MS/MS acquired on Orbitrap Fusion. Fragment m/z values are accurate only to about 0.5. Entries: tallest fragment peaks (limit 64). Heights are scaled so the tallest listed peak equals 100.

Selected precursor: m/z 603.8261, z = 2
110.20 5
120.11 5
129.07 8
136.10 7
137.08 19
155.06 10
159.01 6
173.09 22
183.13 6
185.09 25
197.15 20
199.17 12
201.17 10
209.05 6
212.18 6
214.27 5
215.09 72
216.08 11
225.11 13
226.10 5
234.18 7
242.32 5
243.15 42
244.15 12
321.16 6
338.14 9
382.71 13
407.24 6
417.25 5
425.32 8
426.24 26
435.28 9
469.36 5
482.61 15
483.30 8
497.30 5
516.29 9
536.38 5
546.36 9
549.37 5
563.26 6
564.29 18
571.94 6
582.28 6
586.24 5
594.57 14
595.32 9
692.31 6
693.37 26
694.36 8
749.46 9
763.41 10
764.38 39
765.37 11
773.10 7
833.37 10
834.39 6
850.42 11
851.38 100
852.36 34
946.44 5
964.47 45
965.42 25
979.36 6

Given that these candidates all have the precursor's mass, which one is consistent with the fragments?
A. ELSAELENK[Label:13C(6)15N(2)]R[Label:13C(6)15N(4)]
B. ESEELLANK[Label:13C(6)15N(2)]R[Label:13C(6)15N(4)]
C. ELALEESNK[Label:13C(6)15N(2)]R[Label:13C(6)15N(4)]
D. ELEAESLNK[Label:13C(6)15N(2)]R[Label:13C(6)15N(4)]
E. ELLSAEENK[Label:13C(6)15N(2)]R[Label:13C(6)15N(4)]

E.

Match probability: 99%
Matched peaks: 185.09: y1, 321.16: y2, 435.28: y3, 564.29: y4, 693.37: y5, 764.38: y6, 382.71: y6^2+, 851.38: y7, 964.47: y8, 243.15: b2, 546.36: y4-H2O, 833.37: y7-H2O, 946.44: y8-H2O, 225.11: b2-H2O, 338.14: b3-H2O, 425.32: b4-H2O, 215.09: a2, 426.24: y7^2+ or b4-NH3, 694.36: y5 isotope, 765.37: y6 isotope, 852.36: y7 isotope, 965.42: y8 isotope